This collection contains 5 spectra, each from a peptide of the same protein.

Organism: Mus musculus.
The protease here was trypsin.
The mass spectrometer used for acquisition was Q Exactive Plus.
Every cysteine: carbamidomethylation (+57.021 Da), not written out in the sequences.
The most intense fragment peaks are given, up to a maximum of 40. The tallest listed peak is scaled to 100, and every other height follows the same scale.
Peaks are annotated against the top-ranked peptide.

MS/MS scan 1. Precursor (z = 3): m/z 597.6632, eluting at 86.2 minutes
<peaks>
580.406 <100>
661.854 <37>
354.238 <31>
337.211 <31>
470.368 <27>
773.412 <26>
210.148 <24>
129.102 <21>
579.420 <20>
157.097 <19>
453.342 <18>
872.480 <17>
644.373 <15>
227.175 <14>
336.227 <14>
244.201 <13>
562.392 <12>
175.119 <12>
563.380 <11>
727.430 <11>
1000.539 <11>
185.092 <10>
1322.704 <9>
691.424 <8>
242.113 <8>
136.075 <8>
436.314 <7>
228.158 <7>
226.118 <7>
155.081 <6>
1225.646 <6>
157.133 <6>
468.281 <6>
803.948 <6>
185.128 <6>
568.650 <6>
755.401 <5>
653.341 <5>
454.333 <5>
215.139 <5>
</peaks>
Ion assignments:
- 157.097: a2
- 175.119: y1
- 185.092: b2
- 242.113: b3
- 568.650: y15+++
- 644.373: y5
- 653.341: y11-NH3++
- 661.854: y11++
- 755.401: y6-H2O
- 773.412: y6
- 803.948: y14++
- 872.480: y7
- 1000.539: y8
- 1225.646: y10
- 1322.704: y11
Potential peptides:
#1 SPGVKPPQQVENELLR | high, 99%

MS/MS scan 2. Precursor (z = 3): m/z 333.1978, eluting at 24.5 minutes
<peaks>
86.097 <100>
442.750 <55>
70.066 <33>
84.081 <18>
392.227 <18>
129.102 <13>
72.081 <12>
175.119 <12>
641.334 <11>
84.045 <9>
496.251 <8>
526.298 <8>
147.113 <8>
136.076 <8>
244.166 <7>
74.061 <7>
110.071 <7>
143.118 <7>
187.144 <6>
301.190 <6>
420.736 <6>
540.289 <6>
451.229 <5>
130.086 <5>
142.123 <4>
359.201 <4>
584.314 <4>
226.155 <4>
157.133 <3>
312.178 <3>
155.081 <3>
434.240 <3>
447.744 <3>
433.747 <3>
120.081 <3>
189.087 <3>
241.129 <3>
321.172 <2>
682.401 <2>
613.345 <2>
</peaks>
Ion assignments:
- 70.066: Imm-P
- 74.061: y1++
- 84.045: Imm-Q-NH3
- 84.081: Imm-K-NH3
- 86.097: Imm-L/I
- 129.102: y1-H2O
- 130.086: y1-NH3
- 147.113: y1
- 155.081: internal-GP
- 187.144: a2
- 226.155: y2-H2O
- 244.166: y2
- 301.190: y3
- 359.201: internal-TTR
- 392.227: y7++
- 433.747: y8-H2O++
- 434.240: y8-NH3++
- 442.750: y8++
- 526.298: y5
- 682.401: y6
Potential peptides:
#1 ITTRPQGPK | high, 99%

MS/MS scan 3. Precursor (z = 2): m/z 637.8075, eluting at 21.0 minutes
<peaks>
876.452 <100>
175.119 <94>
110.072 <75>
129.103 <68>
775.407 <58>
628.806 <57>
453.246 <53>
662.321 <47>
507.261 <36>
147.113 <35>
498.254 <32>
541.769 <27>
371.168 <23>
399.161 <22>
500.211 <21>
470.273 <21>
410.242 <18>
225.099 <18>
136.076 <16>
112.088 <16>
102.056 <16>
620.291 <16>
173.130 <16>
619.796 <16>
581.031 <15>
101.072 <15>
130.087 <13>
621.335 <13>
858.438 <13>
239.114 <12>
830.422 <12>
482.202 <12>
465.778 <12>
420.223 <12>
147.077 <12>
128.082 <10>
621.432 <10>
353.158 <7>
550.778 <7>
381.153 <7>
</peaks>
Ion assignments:
- 101.072: Imm-Q
- 110.072: Imm-H
- 112.088: Imm-R-NH3
- 147.077: a2
- 175.119: y1
- 225.099: internal-SH
- 239.114: internal-HT
- 371.168: a4
- 381.153: b4-H2O
- 399.161: b4
- 420.223: y4
- 482.202: b5-H2O
- 498.254: y9-H2O++
- 500.211: b5
- 507.261: y9++
- 541.769: y10-H2O++
- 550.778: y10++
- 628.806: precursor-H2O++
- 662.321: y6
- 775.407: y7
- 858.438: y8-H2O
- 876.452: y8
Potential peptides:
#1 SSSHTLNQASSR | high, 99%

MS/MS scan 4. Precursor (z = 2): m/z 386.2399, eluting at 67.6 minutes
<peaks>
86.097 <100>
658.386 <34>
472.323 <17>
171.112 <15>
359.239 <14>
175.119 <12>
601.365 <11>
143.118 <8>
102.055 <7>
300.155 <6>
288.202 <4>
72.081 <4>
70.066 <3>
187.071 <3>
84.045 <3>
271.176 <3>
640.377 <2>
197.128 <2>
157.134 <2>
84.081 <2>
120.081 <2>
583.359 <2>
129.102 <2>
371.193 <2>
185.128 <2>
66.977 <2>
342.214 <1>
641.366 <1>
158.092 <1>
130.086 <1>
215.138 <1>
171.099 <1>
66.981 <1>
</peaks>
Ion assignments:
- 84.045: Imm-E-H2O
- 86.097: Imm-L/I
- 102.055: Imm-E
- 143.118: a2
- 157.134: internal-LA-CO
- 158.092: y1-NH3
- 171.112: b2
- 175.119: y1
- 185.128: internal-LA
- 187.071: internal-GE
- 271.176: y2-NH3
- 288.202: y2
- 300.155: b3
- 342.214: y3-NH3
- 359.239: y3
- 371.193: internal-GELA
- 472.323: y4
- 583.359: y5-H2O
- 601.365: y5
- 640.377: y6-H2O
- 641.366: y6-NH3
- 658.386: y6
Potential peptides:
#1 LGELALR | high, 99%

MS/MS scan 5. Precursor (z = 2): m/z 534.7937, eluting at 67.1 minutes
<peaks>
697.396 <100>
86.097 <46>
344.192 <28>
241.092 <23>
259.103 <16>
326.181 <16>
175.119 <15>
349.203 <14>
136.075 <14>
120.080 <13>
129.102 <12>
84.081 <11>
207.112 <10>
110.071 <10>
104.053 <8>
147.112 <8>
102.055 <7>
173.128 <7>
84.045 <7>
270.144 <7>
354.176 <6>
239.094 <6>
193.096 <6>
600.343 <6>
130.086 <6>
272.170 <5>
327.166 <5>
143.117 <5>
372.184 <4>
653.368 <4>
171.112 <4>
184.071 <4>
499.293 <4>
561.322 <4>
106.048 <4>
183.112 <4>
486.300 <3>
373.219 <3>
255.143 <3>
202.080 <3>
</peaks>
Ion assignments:
- 86.097: Imm-L/I
- 143.117: internal-GI-CO
- 171.112: internal-GI
- 175.119: y1
- 184.071: b3-H2O
- 202.080: b3
- 241.092: b4-H2O
- 255.143: y2-NH3
- 259.103: b4
- 272.170: y2
- 344.192: a5
- 349.203: y6++
- 354.176: b5-H2O
- 372.184: b5
- 373.219: y3
- 486.300: y4
- 600.343: y5
- 697.396: y6
Potential peptides:
#1 GGSGIPNLTPR | high, 99%

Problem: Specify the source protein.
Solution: Kinesin-like protein KIF12 (Kif12, Q9D2Z8).

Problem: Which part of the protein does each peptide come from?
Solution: LGELALR (88-94), SSSHTLNQASSR (217-228), ITTRPQGPK (360-368), SPGVKPPQQVENELLR (369-384), GGSGIPNLTPR (597-607).

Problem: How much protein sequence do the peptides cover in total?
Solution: Of 642 residues, they cover 55 (9%).